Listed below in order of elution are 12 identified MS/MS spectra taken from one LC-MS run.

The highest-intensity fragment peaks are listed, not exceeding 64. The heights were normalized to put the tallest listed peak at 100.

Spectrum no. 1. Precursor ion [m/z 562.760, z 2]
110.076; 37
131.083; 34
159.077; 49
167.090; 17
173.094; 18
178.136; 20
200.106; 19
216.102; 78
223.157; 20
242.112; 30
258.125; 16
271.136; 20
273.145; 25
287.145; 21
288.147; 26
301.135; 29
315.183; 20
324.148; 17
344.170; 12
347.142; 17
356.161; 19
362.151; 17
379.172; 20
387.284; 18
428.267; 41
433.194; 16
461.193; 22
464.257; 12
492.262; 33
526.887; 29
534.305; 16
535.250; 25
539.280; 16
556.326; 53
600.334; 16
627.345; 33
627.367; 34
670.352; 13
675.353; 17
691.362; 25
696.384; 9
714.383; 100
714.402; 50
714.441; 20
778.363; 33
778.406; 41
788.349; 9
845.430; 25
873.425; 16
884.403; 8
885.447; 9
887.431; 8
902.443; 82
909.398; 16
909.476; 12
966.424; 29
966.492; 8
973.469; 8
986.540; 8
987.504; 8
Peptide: SAGMSAQIM(ox)GR
P(correct): 90%
What each peak is:
110.076; 37 unassigned
131.083; 34 a2
159.077; 49 b2
167.090; 17 unassigned
173.094; 18 unassigned
178.136; 20 unassigned
200.106; 19 unassigned
216.102; 78 unassigned
223.157; 20 unassigned
242.112; 30 unassigned
258.125; 16 unassigned
271.136; 20 unassigned
273.145; 25 unassigned
287.145; 21 unassigned
288.147; 26 unassigned
301.135; 29 unassigned
315.183; 20 unassigned
324.148; 17 unassigned
344.170; 12 unassigned
347.142; 17 b4
356.161; 19 unassigned
362.151; 17 y3-NH3
379.172; 20 y3
387.284; 18 unassigned
428.267; 41 unassigned
433.194; 16 unassigned
461.193; 22 unassigned
464.257; 12 unassigned
492.262; 33 y4
526.887; 29 unassigned
534.305; 16 unassigned
535.250; 25 unassigned
539.280; 16 unassigned
556.326; 53 y5-CH4SO
600.334; 16 unassigned
627.345; 33 unassigned
627.367; 34 unassigned
670.352; 13 unassigned
675.353; 17 unassigned
691.362; 25 y6
696.384; 9 unassigned
714.383; 100 unassigned
714.402; 50 unassigned
714.441; 20 unassigned
778.363; 33 unassigned
778.406; 41 unassigned
788.349; 9 unassigned
845.430; 25 y8-CH4SO
873.425; 16 unassigned
884.403; 8 unassigned
885.447; 9 unassigned
887.431; 8 unassigned
902.443; 82 unassigned
909.398; 16 unassigned
909.476; 12 unassigned
966.424; 29 unassigned
966.492; 8 unassigned
973.469; 8 unassigned
986.540; 8 unassigned
987.504; 8 unassigned

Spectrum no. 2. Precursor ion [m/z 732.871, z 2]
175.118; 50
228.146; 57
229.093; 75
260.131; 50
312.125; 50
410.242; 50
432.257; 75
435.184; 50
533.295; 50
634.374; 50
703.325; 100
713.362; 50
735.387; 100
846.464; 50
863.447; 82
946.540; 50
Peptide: ILNNM(ox)QTTTSVAR
P(correct): 90%
What each peak is:
175.118; 50 y1
228.146; 57 unassigned
229.093; 75 unassigned
260.131; 50 unassigned
312.125; 50 unassigned
410.242; 50 unassigned
432.257; 75 y4
435.184; 50 unassigned
533.295; 50 y5
634.374; 50 unassigned
703.325; 100 unassigned
713.362; 50 unassigned
735.387; 100 y7
846.464; 50 unassigned
863.447; 82 y8
946.540; 50 unassigned

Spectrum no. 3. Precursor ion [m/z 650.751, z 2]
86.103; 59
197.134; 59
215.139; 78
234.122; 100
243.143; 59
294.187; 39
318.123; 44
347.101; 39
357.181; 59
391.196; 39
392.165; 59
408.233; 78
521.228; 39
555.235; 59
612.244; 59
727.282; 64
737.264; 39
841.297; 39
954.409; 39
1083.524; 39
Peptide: GC(cam)ELNDGYGC(cam)R
P(correct): 99%
What each peak is:
86.103; 59 unassigned
197.134; 59 unassigned
215.139; 78 unassigned
234.122; 100 unassigned
243.143; 59 unassigned
294.187; 39 unassigned
318.123; 44 y2-NH3
347.101; 39 b3
357.181; 59 unassigned
391.196; 39 unassigned
392.165; 59 y3
408.233; 78 unassigned
521.228; 39 unassigned
555.235; 59 y4
612.244; 59 unassigned
727.282; 64 y6
737.264; 39 unassigned
841.297; 39 unassigned
954.409; 39 y8
1083.524; 39 unassigned

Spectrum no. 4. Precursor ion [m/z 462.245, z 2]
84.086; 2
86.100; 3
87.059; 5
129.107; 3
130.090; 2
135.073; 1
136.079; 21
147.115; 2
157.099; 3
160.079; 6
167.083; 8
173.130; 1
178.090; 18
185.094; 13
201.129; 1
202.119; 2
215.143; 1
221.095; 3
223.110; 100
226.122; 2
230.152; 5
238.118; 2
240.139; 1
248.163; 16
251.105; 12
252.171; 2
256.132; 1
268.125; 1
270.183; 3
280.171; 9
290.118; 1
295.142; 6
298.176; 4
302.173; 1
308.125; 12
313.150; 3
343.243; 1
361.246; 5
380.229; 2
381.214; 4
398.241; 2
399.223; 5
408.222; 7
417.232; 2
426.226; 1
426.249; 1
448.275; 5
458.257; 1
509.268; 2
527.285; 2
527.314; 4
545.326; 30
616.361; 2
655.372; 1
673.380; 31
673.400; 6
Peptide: SYGAPSITK
P(correct): 99%
What each peak is:
84.086; 2 unassigned
86.100; 3 unassigned
87.059; 5 unassigned
129.107; 3 unassigned
130.090; 2 unassigned
135.073; 1 unassigned
136.079; 21 unassigned
147.115; 2 y1
157.099; 3 int(PS-CO)
160.079; 6 unassigned
167.083; 8 int(PS-H2O)
173.130; 1 unassigned
178.090; 18 unassigned
185.094; 13 int(PS)
201.129; 1 unassigned
202.119; 2 unassigned
215.143; 1 unassigned
221.095; 3 unassigned
223.110; 100 a2
226.122; 2 unassigned
230.152; 5 y2-H2O
238.118; 2 unassigned
240.139; 1 unassigned
248.163; 16 y2
251.105; 12 b2
252.171; 2 unassigned
256.132; 1 unassigned
268.125; 1 unassigned
270.183; 3 unassigned
280.171; 9 unassigned
290.118; 1 b3-H2O
295.142; 6 unassigned
298.176; 4 int(PSI)
302.173; 1 int(SIT)
308.125; 12 b3
313.150; 3 int(GAPS)
343.243; 1 unassigned
361.246; 5 y3
380.229; 2 unassigned
381.214; 4 unassigned
398.241; 2 unassigned
399.223; 5 int(PSIT)
408.222; 7 unassigned
417.232; 2 unassigned
426.226; 1 unassigned
426.249; 1 unassigned
448.275; 5 y4
458.257; 1 unassigned
509.268; 2 unassigned
527.285; 2 unassigned
527.314; 4 y5-H2O
545.326; 30 y5
616.361; 2 y6
655.372; 1 y7-H2O
673.380; 31 y7
673.400; 6 unassigned

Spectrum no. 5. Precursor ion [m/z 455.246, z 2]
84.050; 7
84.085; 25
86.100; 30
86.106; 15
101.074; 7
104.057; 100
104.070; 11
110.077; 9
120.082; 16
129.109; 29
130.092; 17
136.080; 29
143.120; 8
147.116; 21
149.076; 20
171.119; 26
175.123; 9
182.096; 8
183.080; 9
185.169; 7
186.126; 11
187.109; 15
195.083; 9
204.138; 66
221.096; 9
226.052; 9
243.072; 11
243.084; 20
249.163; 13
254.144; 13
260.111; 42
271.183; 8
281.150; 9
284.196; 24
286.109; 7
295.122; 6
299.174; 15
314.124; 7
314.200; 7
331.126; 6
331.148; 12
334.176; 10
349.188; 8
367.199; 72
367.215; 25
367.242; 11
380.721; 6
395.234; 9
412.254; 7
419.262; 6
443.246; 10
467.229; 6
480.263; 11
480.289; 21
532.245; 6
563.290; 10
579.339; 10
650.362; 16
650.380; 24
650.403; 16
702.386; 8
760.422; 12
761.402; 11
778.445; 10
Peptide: MQAVIYGK
P(correct): 99%
What each peak is:
84.050; 7 unassigned
84.085; 25 unassigned
86.100; 30 immonium L/I
86.106; 15 unassigned
101.074; 7 unassigned
104.057; 100 unassigned
104.070; 11 unassigned
110.077; 9 unassigned
120.082; 16 unassigned
129.109; 29 unassigned
130.092; 17 unassigned
136.080; 29 unassigned
143.120; 8 unassigned
147.116; 21 y1
149.076; 20 unassigned
171.119; 26 unassigned
175.123; 9 unassigned
182.096; 8 unassigned
183.080; 9 unassigned
185.169; 7 unassigned
186.126; 11 y2-H2O
187.109; 15 y2-NH3
195.083; 9 unassigned
204.138; 66 y2
221.096; 9 unassigned
226.052; 9 unassigned
243.072; 11 unassigned
243.084; 20 b2-NH3
249.163; 13 unassigned
254.144; 13 unassigned
260.111; 42 b2
271.183; 8 unassigned
281.150; 9 unassigned
284.196; 24 unassigned
286.109; 7 unassigned
295.122; 6 unassigned
299.174; 15 int(QAV)
314.124; 7 b3-NH3
314.200; 7 unassigned
331.126; 6 unassigned
331.148; 12 b3
334.176; 10 unassigned
349.188; 8 y3-H2O
367.199; 72 y3
367.215; 25 unassigned
367.242; 11 unassigned
380.721; 6 unassigned
395.234; 9 unassigned
412.254; 7 unassigned
419.262; 6 unassigned
443.246; 10 unassigned
467.229; 6 unassigned
480.263; 11 unassigned
480.289; 21 y4
532.245; 6 unassigned
563.290; 10 unassigned
579.339; 10 y5
650.362; 16 unassigned
650.380; 24 y6
650.403; 16 unassigned
702.386; 8 unassigned
760.422; 12 unassigned
761.402; 11 unassigned
778.445; 10 y7

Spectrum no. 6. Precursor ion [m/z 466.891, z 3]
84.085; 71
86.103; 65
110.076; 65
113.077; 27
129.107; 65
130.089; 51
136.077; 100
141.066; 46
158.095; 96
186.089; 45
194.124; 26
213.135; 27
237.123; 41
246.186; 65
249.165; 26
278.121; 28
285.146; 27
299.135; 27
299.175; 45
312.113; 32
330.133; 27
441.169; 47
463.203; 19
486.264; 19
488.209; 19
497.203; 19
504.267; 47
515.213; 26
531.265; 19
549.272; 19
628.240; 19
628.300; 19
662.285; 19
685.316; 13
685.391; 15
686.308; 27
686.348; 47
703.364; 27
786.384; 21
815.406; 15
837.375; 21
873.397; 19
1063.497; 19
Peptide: NALYSM(ox)QAEEVK
P(correct): 90%
What each peak is:
84.085; 71 unassigned
86.103; 65 unassigned
110.076; 65 unassigned
113.077; 27 unassigned
129.107; 65 unassigned
130.089; 51 y1-NH3
136.077; 100 immonium Y
141.066; 46 unassigned
158.095; 96 a2
186.089; 45 b2
194.124; 26 unassigned
213.135; 27 unassigned
237.123; 41 unassigned
246.186; 65 y2
249.165; 26 unassigned
278.121; 28 unassigned
285.146; 27 unassigned
299.135; 27 unassigned
299.175; 45 b3
312.113; 32 unassigned
330.133; 27 int(AEE)
441.169; 47 unassigned
463.203; 19 unassigned
486.264; 19 y4-H2O
488.209; 19 unassigned
497.203; 19 unassigned
504.267; 47 y4
515.213; 26 unassigned
531.265; 19 b5-H2O
549.272; 19 b5
628.240; 19 unassigned
628.300; 19 unassigned
662.285; 19 unassigned
685.316; 13 unassigned
685.391; 15 unassigned
686.308; 27 unassigned
686.348; 47 y6-NH3
703.364; 27 y6
786.384; 21 unassigned
815.406; 15 unassigned
837.375; 21 unassigned
873.397; 19 unassigned
1063.497; 19 unassigned

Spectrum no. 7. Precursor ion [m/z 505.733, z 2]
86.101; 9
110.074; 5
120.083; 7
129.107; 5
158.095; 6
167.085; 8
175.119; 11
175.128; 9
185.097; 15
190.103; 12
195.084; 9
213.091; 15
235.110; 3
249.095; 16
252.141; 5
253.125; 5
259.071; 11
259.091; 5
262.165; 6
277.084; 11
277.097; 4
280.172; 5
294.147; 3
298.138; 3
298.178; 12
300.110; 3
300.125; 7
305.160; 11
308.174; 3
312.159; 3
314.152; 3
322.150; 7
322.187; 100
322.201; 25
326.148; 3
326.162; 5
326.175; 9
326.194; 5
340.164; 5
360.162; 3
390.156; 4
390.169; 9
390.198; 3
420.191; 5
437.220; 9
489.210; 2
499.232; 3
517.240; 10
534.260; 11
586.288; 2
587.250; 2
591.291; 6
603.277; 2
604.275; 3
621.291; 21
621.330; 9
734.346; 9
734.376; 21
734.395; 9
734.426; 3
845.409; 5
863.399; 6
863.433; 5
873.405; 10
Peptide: M(ox)EISPDFR
P(correct): 99%
What each peak is:
86.101; 9 unassigned
110.074; 5 unassigned
120.083; 7 immonium F
129.107; 5 unassigned
158.095; 6 y1-NH3
167.085; 8 unassigned
175.119; 11 y1
175.128; 9 unassigned
185.097; 15 unassigned
190.103; 12 unassigned
195.084; 9 unassigned
213.091; 15 unassigned
235.110; 3 unassigned
249.095; 16 a2
252.141; 5 unassigned
253.125; 5 unassigned
259.071; 11 b2-H2O
259.091; 5 unassigned
262.165; 6 unassigned
277.084; 11 b2
277.097; 4 unassigned
280.172; 5 unassigned
294.147; 3 unassigned
298.138; 3 unassigned
298.178; 12 int(ISP)
300.110; 3 unassigned
300.125; 7 unassigned
305.160; 11 y2-NH3
308.174; 3 unassigned
312.159; 3 unassigned
314.152; 3 unassigned
322.150; 7 unassigned
322.187; 100 y2
322.201; 25 unassigned
326.148; 3 unassigned
326.162; 5 unassigned
326.175; 9 unassigned
326.194; 5 unassigned
340.164; 5 unassigned
360.162; 3 unassigned
390.156; 4 unassigned
390.169; 9 b3
390.198; 3 unassigned
420.191; 5 y3-NH3
437.220; 9 y3
489.210; 2 unassigned
499.232; 3 unassigned
517.240; 10 y4-NH3
534.260; 11 y4
586.288; 2 unassigned
587.250; 2 unassigned
591.291; 6 unassigned
603.277; 2 y5-H2O
604.275; 3 y5-NH3
621.291; 21 y5
621.330; 9 unassigned
734.346; 9 unassigned
734.376; 21 y6
734.395; 9 unassigned
734.426; 3 unassigned
845.409; 5 y7-H2O
863.399; 6 unassigned
863.433; 5 y7
873.405; 10 unassigned

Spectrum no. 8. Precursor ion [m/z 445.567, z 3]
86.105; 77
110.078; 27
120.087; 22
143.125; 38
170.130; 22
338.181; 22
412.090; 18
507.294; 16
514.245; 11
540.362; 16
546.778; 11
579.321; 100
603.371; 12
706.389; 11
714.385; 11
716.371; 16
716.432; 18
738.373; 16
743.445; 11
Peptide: IEAGTFHAVAYR
P(correct): 90%
What each peak is:
86.105; 77 unassigned
110.078; 27 unassigned
120.087; 22 unassigned
143.125; 38 unassigned
170.130; 22 unassigned
338.181; 22 y2
412.090; 18 unassigned
507.294; 16 unassigned
514.245; 11 unassigned
540.362; 16 unassigned
546.778; 11 y10++
579.321; 100 y5
603.371; 12 unassigned
706.389; 11 unassigned
714.385; 11 unassigned
716.371; 16 y6
716.432; 18 unassigned
738.373; 16 unassigned
743.445; 11 unassigned

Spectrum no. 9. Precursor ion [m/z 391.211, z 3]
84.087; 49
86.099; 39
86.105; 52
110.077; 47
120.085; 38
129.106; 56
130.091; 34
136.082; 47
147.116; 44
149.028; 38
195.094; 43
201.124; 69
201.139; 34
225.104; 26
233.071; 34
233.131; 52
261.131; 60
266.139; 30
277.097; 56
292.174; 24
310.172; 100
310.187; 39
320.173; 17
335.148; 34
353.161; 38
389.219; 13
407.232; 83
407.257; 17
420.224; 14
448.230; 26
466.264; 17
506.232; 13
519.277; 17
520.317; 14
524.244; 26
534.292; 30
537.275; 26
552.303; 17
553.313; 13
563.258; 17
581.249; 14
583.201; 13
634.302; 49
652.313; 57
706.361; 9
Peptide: AGHSLADLPYK
P(correct): 99%
What each peak is:
84.087; 49 unassigned
86.099; 39 immonium L/I
86.105; 52 unassigned
110.077; 47 unassigned
120.085; 38 unassigned
129.106; 56 unassigned
130.091; 34 unassigned
136.082; 47 unassigned
147.116; 44 y1
149.028; 38 unassigned
195.094; 43 unassigned
201.124; 69 unassigned
201.139; 34 unassigned
225.104; 26 unassigned
233.071; 34 unassigned
233.131; 52 unassigned
261.131; 60 unassigned
266.139; 30 unassigned
277.097; 56 unassigned
292.174; 24 unassigned
310.172; 100 y2
310.187; 39 unassigned
320.173; 17 unassigned
335.148; 34 b4-H2O
353.161; 38 b4
389.219; 13 y3-H2O
407.232; 83 y3
407.257; 17 unassigned
420.224; 14 unassigned
448.230; 26 b5-H2O
466.264; 17 unassigned
506.232; 13 unassigned
519.277; 17 b6-H2O
520.317; 14 y4
524.244; 26 unassigned
534.292; 30 unassigned
537.275; 26 b6
552.303; 17 unassigned
553.313; 13 unassigned
563.258; 17 unassigned
581.249; 14 unassigned
583.201; 13 unassigned
634.302; 49 b7-H2O
652.313; 57 b7
706.361; 9 unassigned

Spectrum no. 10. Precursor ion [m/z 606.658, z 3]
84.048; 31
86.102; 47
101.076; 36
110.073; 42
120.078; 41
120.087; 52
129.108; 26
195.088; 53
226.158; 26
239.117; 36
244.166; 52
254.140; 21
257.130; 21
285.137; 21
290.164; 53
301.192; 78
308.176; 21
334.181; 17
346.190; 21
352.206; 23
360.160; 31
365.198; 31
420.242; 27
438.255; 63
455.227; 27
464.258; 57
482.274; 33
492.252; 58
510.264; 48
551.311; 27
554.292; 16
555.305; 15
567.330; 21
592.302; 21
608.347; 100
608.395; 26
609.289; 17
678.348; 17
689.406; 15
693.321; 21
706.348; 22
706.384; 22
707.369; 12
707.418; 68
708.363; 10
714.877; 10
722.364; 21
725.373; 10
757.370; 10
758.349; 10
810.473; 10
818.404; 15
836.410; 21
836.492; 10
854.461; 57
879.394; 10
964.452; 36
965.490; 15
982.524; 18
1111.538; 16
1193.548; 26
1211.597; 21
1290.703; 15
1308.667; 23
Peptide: GTLTHPTQQFVGLHGPK
P(correct): 90%
What each peak is:
84.048; 31 unassigned
86.102; 47 unassigned
101.076; 36 unassigned
110.073; 42 immonium H
120.078; 41 immonium F
120.087; 52 unassigned
129.108; 26 unassigned
195.088; 53 unassigned
226.158; 26 unassigned
239.117; 36 unassigned
244.166; 52 y2
254.140; 21 unassigned
257.130; 21 unassigned
285.137; 21 unassigned
290.164; 53 unassigned
301.192; 78 y3
308.176; 21 unassigned
334.181; 17 unassigned
346.190; 21 unassigned
352.206; 23 unassigned
360.160; 31 unassigned
365.198; 31 unassigned
420.242; 27 unassigned
438.255; 63 unassigned
455.227; 27 unassigned
464.258; 57 unassigned
482.274; 33 unassigned
492.252; 58 b5-H2O
510.264; 48 b5
551.311; 27 unassigned
554.292; 16 unassigned
555.305; 15 unassigned
567.330; 21 unassigned
592.302; 21 unassigned
608.347; 100 y6
608.395; 26 unassigned
609.289; 17 unassigned
678.348; 17 unassigned
689.406; 15 unassigned
693.321; 21 unassigned
706.348; 22 unassigned
706.384; 22 unassigned
707.369; 12 unassigned
707.418; 68 y7
708.363; 10 b7
714.877; 10 y13-NH3++
722.364; 21 unassigned
725.373; 10 unassigned
757.370; 10 unassigned
758.349; 10 unassigned
810.473; 10 unassigned
818.404; 15 b8-H2O
836.410; 21 b8
836.492; 10 unassigned
854.461; 57 unassigned
879.394; 10 unassigned
964.452; 36 unassigned
965.490; 15 unassigned
982.524; 18 y9
1111.538; 16 b10
1193.548; 26 unassigned
1211.597; 21 unassigned
1290.703; 15 y12-H2O
1308.667; 23 unassigned

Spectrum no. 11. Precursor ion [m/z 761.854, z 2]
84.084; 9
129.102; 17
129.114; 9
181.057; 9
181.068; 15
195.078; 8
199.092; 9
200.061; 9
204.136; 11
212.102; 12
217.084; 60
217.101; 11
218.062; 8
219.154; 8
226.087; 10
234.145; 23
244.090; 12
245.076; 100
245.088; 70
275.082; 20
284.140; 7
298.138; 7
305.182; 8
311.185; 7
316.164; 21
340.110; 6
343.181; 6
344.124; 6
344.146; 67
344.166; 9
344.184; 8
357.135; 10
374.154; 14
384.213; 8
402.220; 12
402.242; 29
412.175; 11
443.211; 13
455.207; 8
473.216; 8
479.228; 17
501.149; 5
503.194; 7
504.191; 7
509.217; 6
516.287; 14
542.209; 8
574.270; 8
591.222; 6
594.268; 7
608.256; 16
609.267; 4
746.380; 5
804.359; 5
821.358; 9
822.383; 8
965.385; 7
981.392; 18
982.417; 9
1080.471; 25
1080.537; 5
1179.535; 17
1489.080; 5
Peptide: DEVVVC(cam)GGVENMSK
P(correct): 90%
What each peak is:
84.084; 9 unassigned
129.102; 17 y1-H2O
129.114; 9 unassigned
181.057; 9 unassigned
181.068; 15 unassigned
195.078; 8 unassigned
199.092; 9 unassigned
200.061; 9 unassigned
204.136; 11 unassigned
212.102; 12 unassigned
217.084; 60 a2
217.101; 11 unassigned
218.062; 8 unassigned
219.154; 8 unassigned
226.087; 10 unassigned
234.145; 23 y2
244.090; 12 unassigned
245.076; 100 b2
245.088; 70 unassigned
275.082; 20 int(C(cam)GG)
284.140; 7 unassigned
298.138; 7 unassigned
305.182; 8 unassigned
311.185; 7 unassigned
316.164; 21 unassigned
340.110; 6 unassigned
343.181; 6 unassigned
344.124; 6 unassigned
344.146; 67 b3
344.166; 9 unassigned
344.184; 8 unassigned
357.135; 10 unassigned
374.154; 14 unassigned
384.213; 8 unassigned
402.220; 12 unassigned
402.242; 29 unassigned
412.175; 11 unassigned
443.211; 13 b4
455.207; 8 unassigned
473.216; 8 unassigned
479.228; 17 y4
501.149; 5 unassigned
503.194; 7 unassigned
504.191; 7 unassigned
509.217; 6 unassigned
516.287; 14 unassigned
542.209; 8 unassigned
574.270; 8 unassigned
591.222; 6 unassigned
594.268; 7 unassigned
608.256; 16 unassigned
609.267; 4 unassigned
746.380; 5 unassigned
804.359; 5 y8-NH3
821.358; 9 unassigned
822.383; 8 unassigned
965.385; 7 unassigned
981.392; 18 unassigned
982.417; 9 unassigned
1080.471; 25 y10
1080.537; 5 unassigned
1179.535; 17 y11
1489.080; 5 unassigned

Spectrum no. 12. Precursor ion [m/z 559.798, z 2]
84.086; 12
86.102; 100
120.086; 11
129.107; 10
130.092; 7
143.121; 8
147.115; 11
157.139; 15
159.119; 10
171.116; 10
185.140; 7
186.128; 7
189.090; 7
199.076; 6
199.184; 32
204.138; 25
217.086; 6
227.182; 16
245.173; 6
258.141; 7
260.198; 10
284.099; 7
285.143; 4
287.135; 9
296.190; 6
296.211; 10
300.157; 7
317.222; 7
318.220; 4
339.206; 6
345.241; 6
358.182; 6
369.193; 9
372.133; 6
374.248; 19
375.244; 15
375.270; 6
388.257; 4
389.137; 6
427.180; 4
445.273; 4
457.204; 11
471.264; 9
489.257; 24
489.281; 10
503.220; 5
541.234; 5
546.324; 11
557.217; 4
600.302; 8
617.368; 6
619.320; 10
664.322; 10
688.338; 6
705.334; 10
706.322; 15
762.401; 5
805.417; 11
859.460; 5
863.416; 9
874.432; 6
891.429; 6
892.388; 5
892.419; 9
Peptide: ALADMATGQIK
P(correct): 90%
What each peak is:
84.086; 12 unassigned
86.102; 100 unassigned
120.086; 11 unassigned
129.107; 10 unassigned
130.092; 7 unassigned
143.121; 8 unassigned
147.115; 11 y1
157.139; 15 unassigned
159.119; 10 unassigned
171.116; 10 unassigned
185.140; 7 unassigned
186.128; 7 unassigned
189.090; 7 unassigned
199.076; 6 unassigned
199.184; 32 unassigned
204.138; 25 unassigned
217.086; 6 unassigned
227.182; 16 unassigned
245.173; 6 unassigned
258.141; 7 unassigned
260.198; 10 y2
284.099; 7 unassigned
285.143; 4 unassigned
287.135; 9 unassigned
296.190; 6 unassigned
296.211; 10 unassigned
300.157; 7 unassigned
317.222; 7 unassigned
318.220; 4 unassigned
339.206; 6 unassigned
345.241; 6 unassigned
358.182; 6 unassigned
369.193; 9 unassigned
372.133; 6 unassigned
374.248; 19 unassigned
375.244; 15 unassigned
375.270; 6 unassigned
388.257; 4 y3
389.137; 6 unassigned
427.180; 4 unassigned
445.273; 4 y4
457.204; 11 unassigned
471.264; 9 unassigned
489.257; 24 unassigned
489.281; 10 unassigned
503.220; 5 unassigned
541.234; 5 unassigned
546.324; 11 y5
557.217; 4 unassigned
600.302; 8 unassigned
617.368; 6 y6
619.320; 10 unassigned
664.322; 10 unassigned
688.338; 6 unassigned
705.334; 10 unassigned
706.322; 15 unassigned
762.401; 5 unassigned
805.417; 11 unassigned
859.460; 5 unassigned
863.416; 9 y8
874.432; 6 unassigned
891.429; 6 unassigned
892.388; 5 unassigned
892.419; 9 unassigned

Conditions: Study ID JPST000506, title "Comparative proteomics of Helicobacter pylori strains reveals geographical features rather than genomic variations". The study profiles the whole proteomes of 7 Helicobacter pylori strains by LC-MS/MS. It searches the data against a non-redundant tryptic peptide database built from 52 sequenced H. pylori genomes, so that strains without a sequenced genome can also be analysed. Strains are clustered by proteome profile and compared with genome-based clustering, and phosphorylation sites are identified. Proteolysis was carried out with trypsin.